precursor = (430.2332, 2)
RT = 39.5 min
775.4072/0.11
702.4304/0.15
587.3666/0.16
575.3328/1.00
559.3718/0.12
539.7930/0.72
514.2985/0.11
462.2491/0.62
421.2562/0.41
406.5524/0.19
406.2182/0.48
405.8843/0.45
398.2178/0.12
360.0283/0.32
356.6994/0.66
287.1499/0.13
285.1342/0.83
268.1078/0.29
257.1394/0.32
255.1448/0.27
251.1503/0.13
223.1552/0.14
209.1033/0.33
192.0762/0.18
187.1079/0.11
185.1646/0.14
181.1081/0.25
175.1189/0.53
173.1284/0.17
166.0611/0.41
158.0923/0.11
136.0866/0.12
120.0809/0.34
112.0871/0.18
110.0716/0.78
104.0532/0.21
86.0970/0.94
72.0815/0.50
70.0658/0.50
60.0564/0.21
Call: FHIGVMR
Assignment confidence: 99%
Next best: nothing close
Molecular formula: C39H62N12O8S
Calculated monoisotopic mass: 858.4534 Da
Precursor error: -1.8 ppm
Intensity explained: 54%
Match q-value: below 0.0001
Source protein: Tol-Pal system protein TolB (tolB, A1AZV4)
Residues: 384-390
Taxon: Paracoccus denitrificans
Neutral mass: 858.452 Da
Fragment annotation: 175.1189 = y1, 462.2491 = y4, 575.3328 = y5, 356.6994 = y6^2, 285.1342 = b2, 398.2178 = b3, 158.0923 = y1-NH3, 257.1394 = a2, 223.1552 = int. HI-CO, 251.1503 = int. HI, 72.0815 = immonium V, 86.0970 = immonium L/I, 104.0532 = immonium M, 110.0716 = immonium H, 112.0871 = immonium R-NH3, 120.0809 = immonium F

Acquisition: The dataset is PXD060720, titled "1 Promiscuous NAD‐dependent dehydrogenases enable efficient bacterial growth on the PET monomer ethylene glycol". Material from Paracoccus denitrificans SD1 was analysed. Protein digestion was performed with trypsin. Instrument: Orbitrap Exploris 480 (fragmentation by HCD).